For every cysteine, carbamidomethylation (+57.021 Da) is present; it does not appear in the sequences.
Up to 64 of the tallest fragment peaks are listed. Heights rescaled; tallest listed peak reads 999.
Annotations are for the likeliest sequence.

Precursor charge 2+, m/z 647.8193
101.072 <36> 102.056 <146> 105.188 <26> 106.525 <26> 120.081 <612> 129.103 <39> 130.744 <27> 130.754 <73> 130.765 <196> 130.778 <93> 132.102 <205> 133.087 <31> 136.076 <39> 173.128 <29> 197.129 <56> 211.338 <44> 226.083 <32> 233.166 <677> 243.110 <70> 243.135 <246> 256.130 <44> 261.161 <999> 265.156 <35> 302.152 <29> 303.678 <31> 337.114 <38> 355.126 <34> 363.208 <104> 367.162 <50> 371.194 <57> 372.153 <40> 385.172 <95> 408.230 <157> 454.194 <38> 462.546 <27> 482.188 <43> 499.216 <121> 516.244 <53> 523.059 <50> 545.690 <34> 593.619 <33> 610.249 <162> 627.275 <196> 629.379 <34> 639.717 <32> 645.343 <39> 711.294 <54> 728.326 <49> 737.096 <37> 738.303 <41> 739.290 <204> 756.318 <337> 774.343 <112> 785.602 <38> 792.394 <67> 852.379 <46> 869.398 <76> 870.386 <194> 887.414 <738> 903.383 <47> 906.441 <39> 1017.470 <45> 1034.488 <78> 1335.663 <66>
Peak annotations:
* 101.072 = immonium Q
* 102.056 = immonium E
* 120.081 = immonium F
* 132.102 = y1
* 233.166 = a2
* 243.110 = NQ internal
* 243.135 = y2-18
* 256.130 = PGT internal
* 261.161 = b2
* 302.152 = FPG internal
* 371.194 = y3-18
* 372.153 = ENQ internal
* 385.172 = PGTE internal
* 408.230 = b3
* 499.216 = PGTEN internal
* 627.275 = PGTENQ internal
* 645.343 = b6-18
* 792.394 = b7
* 869.398 = y8-18
* 870.386 = y8-17
* 887.414 = y8
* 906.441 = b8
* 1017.470 = b9-17
Proposed sequence: FLFPGTENQEL
Estimated confidence: 99%
Modified residues: none
Calculated mass: 1293.6241 Da
Explained intensity: 65%
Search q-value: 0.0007
Source protein: Nestin (NES, P48681)
Taxon: Homo sapiens
Residues whose order the peaks leave open: F1-L2, P4-E7, Q9-E10

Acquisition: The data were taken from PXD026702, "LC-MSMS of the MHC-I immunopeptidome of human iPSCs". The sample was obtained from Homo sapiens. Experimental condition: strain: hiPSC22; material: cells; treatment: interferon gamma; dose: 40 ng/mL; time: 72 hours; extract: MHC class I immunoprecipitation (W6/32). The analysis was done without digesting the sample with a protease. Instrument: Q Exactive HF.